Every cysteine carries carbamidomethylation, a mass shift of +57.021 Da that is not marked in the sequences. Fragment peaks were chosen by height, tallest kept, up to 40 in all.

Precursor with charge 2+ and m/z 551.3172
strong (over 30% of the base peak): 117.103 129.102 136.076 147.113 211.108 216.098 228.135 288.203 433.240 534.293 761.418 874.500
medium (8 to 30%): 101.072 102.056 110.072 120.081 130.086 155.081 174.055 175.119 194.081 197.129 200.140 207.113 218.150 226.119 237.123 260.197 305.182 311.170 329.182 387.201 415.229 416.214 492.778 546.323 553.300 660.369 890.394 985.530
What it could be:
1. VQLTNIQSAK (99%)
Molecular formula: C47H84N14O16
Calculated mass: 1100.6190 Da
Mass error: +0.8 ppm
Share of listed intensity explained: 59%
Backbone bonds with an ion: 8 of 9
Observed mass: 1100.620 Da
Residues whose order the peaks leave open: V1-Q2
Ions assigned: {"101.072": "immonium Q", "129.102": "y1-H2O", "130.086": "y1-NH3", "147.113": "y1", "200.140": "a2", "211.108": "b2-NH3", "216.098": "internal TN", "218.150": "y2", "228.135": "b2", "305.182": "y3", "311.170": "internal LTN-H2O", "329.182": "internal LTN", "415.229": "y4-H2O", "416.214": "y4-NH3", "433.240": "y4", "492.778": "y9-H2O^2", "546.323": "y5", "660.369": "y6", "761.418": "y7", "874.500": "y8", "985.530": "y9-NH3"}

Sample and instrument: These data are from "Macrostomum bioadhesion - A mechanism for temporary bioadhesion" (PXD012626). Organism: Macrostomum lignano. Sample conditions: strain: DV1. Peptides were generated by digestion with trypsin. Acquired on Q Exactive with HCD.